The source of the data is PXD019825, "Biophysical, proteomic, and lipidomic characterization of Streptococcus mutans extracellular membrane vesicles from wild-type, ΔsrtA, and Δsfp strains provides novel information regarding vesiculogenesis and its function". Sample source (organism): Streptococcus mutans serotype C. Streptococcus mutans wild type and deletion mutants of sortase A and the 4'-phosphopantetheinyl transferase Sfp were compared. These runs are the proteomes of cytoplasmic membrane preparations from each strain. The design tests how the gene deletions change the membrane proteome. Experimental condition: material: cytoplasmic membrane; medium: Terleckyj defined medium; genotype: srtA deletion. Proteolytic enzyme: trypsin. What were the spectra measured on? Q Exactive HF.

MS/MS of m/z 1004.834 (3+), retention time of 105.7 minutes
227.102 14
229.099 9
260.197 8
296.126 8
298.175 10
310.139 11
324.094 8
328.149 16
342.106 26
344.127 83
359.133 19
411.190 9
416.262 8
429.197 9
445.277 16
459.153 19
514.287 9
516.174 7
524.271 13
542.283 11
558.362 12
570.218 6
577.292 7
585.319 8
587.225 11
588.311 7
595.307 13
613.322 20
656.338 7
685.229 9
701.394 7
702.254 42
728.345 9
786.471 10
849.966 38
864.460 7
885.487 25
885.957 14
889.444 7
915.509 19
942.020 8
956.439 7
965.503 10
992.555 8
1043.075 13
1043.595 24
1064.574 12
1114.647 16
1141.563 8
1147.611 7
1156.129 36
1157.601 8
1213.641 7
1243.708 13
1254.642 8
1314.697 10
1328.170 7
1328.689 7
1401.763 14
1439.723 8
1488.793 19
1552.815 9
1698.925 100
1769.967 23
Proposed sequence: WGDPMDPETTLAPLSSAEAKEEVLGQIK
P(correct): 0.99
Also possible: n/a
Modifications: none; Elemental formula: C132H210N32O46S; Bond coverage: 18 of 27; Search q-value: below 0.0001; Protein match: NAD-dependent succinate-semialdehyde dehydrogenase (IGS65_007430, A0AAX1K196); Position in protein: 293-320; Protein's organism: Streptococcus mutans; Measured neutral mass: 3011.480 Da; Residues the ladder does not order: W1-D3, P4-M5, P7-E8, P13-L14, S16-A17, E22-V23, G25-Q26, I27-K28
Annotated peaks: [(227.102, "internal-PE"), (229.099, "internal-PM"), (260.197, "y2+"), (298.175, "internal-PLS"), (310.139, "internal-PET-H2O"), (328.149, "internal-PET"), (344.127, "internal-DPM"), (359.133, "b3+"), (429.197, "internal-PETT"), (445.277, "y4+"), (459.153, "internal-DPMD"), (542.283, "internal-PETTL"), (558.362, "y5+"), (587.225, "b5+"), (613.322, "internal-PETTLA"), (701.394, "y13++"), (702.254, "b6+"), (786.471, "y7+"), (849.966, "y16++"), (885.487, "y17++"), (915.509, "y8+"), (942.020, "y18++"), (992.555, "y19++"), (1043.075, "y20++"), (1043.595, "y9+"), (1114.647, "y10+"), (1147.611, "y22-NH3++"), (1156.129, "y22++"), (1213.641, "y23++"), (1243.708, "y11+"), (1401.763, "y13+"), (1488.793, "y14+"), (1698.925, "y16+"), (1769.967, "y17+")]